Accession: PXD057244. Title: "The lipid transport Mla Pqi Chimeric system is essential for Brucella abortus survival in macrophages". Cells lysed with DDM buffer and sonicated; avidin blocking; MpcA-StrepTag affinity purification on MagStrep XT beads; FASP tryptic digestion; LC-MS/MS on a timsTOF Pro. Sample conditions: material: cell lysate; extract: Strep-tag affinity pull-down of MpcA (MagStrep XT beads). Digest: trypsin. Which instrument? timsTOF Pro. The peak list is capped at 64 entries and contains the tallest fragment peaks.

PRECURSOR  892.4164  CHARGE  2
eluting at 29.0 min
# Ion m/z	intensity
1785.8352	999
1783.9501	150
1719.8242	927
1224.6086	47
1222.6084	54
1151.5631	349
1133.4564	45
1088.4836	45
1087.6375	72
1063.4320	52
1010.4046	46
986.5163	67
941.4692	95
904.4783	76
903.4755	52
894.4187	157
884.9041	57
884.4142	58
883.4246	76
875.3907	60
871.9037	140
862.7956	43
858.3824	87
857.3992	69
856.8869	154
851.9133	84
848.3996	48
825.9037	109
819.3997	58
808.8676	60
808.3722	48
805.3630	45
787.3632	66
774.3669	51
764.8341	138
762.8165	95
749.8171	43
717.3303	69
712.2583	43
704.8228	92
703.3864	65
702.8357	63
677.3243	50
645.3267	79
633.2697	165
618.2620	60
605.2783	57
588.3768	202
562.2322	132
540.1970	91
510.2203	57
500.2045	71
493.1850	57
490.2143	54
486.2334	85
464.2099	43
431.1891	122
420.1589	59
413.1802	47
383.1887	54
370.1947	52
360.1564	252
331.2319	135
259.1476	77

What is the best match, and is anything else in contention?
APFDMATM(ox)EADKEAIK
Probability correct: 99%

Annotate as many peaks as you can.
  331.2319 y3+
  588.3768 y5+
  703.3864 y6+
  903.4755 y8+
  1151.5631 y10+
  1222.6084 y11+
  677.3243 y12++
  808.3722 y14++
  856.8869 y15++
  431.1891 b4+
  562.2322 b5+
  633.2697 b6+
  1010.4046 b9+
  762.8165 b14++
  986.5163 y9-CH4SO+
  645.3267 y12-CH4SO++
  848.3996 y15-NH3++
  413.1802 b4-H2O+
  1063.4320 b10-H2O+
  605.2783 a6+
  883.4246 precursor-H2O++
  360.1564 int(PFD)
  808.8676 y14++ 13C

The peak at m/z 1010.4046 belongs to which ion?
The signal at m/z 1010.4046 corresponds to b9+, namely the first 9 residues (APFDMATME), charge 1+.

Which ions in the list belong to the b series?
b4, b5, b6, b9 and b14.

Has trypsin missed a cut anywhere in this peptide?
1, C-terminal to K12.